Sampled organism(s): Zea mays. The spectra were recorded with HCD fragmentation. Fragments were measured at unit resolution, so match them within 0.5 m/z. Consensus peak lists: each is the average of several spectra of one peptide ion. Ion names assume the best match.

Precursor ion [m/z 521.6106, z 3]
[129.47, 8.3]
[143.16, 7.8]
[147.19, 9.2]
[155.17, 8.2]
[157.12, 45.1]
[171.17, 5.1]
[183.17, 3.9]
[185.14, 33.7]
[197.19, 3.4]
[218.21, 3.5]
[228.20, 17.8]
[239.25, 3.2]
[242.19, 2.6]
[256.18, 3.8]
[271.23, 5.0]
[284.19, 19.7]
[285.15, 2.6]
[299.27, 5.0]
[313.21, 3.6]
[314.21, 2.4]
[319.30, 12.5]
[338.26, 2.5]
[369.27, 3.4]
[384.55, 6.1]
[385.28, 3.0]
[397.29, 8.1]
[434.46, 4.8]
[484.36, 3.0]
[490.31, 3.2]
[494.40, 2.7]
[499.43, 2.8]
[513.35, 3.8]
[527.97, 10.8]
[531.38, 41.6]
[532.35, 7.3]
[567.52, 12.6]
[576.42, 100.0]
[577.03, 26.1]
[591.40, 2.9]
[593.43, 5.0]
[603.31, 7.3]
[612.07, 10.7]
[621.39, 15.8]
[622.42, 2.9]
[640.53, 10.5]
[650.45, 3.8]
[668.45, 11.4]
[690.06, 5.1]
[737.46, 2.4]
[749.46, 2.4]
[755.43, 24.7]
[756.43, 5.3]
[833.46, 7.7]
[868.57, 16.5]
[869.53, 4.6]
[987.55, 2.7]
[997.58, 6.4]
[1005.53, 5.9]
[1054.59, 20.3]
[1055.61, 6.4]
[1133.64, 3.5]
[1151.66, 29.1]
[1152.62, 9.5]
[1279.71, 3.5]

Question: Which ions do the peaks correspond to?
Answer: 147.19 y1, 218.21 y2, 319.30 y3, 531.38 y5, 668.45 y6, 755.43 y7, 868.57 y8, 997.58 y9, 499.43 y9^2+, 1054.59 y10, 527.97 y10^2+, 1151.66 y11, 576.42 y11^2+, 612.07 y12^2+, 1279.71 y13, 640.53 y13^2+, 690.06 y14^2+, 185.14 b2, 284.19 b3, 513.35 y5-18, 650.45 y6-18, 737.46 y7-18, 490.31 y9-18^2+, 1133.64 y11-18, 567.52 y11-18^2+, 157.12 a2, 256.18 a3, 532.35 y5 13C, 756.43 y7 13C, 869.53 y8 13C, 1055.61 y10 13C, 1152.62 y11 13C

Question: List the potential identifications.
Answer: {"IAVGAPGELSHPDTAK": "secure, 99%"}

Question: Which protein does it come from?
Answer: Aquaporin TIP1-2 (TIP1-2, Q9ATM0), residues 6 to 21.

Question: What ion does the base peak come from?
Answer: You are looking at y11^2+ at m/z 576.42, which corresponds to the last 11 residues (PGELSHPDTAK), charge 2+.